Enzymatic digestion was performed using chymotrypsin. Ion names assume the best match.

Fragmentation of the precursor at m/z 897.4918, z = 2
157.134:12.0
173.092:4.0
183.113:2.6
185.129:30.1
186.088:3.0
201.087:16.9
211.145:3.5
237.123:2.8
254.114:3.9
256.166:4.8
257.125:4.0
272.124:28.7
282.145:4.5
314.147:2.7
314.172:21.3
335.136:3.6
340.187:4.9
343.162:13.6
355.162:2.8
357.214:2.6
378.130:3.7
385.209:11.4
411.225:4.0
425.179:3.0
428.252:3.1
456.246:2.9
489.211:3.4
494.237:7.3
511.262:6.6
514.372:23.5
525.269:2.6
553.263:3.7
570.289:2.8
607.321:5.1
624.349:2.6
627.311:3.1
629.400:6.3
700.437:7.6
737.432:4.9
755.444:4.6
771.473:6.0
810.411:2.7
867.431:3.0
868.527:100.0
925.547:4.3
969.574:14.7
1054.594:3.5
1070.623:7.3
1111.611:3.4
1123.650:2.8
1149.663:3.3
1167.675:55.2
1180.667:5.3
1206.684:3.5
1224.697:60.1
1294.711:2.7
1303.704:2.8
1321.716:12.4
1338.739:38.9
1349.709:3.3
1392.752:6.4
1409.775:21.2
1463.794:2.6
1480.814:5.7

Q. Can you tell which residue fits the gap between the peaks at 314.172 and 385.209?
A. With a residue mass of 71.037, alanine (A) matches the gap of 71.037.

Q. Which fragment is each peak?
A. y8 at 868.527 | y12 at 1224.697 | y11 at 1167.675 | y13 at 1338.739 | b2 at 185.129 | int AEA at 272.124 | y4 at 514.372 | b3 at 314.172 | y14 at 1409.775 | int AE at 201.087 | y9 at 969.574 | int AEAA at 343.162 | y13-NH3 at 1321.716 | a2 at 157.134 | b4 at 385.209 | y6 at 700.437 | y10 at 1070.623 | int PAADR at 511.262 | y14-NH3 at 1392.752 | y5 at 629.400 | y7 at 771.473 | y15 at 1480.814 | int AAN at 257.125 | int AE-CO at 173.092 | int AEA-H2O at 254.114 | b6-NH3 at 553.263 | y12-H2O at 1206.684 | y11-H2O at 1149.663 | b7 at 627.311 | a5 at 428.252 | int AN at 186.088 | b5 at 456.246 | b6 at 570.289 | int PAAD at 355.162 | int AANG at 314.147 | int PAADRI at 624.349 | a4 at 357.214 | y15-NH3 at 1463.794

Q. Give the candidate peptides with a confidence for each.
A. IAEAANGPTTPAADRILL
P(correct): 0.99
Also possible: none

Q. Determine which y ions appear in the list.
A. y4, y5, y6, y7, y8, y9, y10, y11, y12, y13, y14 and y15.

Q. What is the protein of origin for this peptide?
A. Glutamate dehydrogenase (gdh-1, Q23621), residues 381 to 398.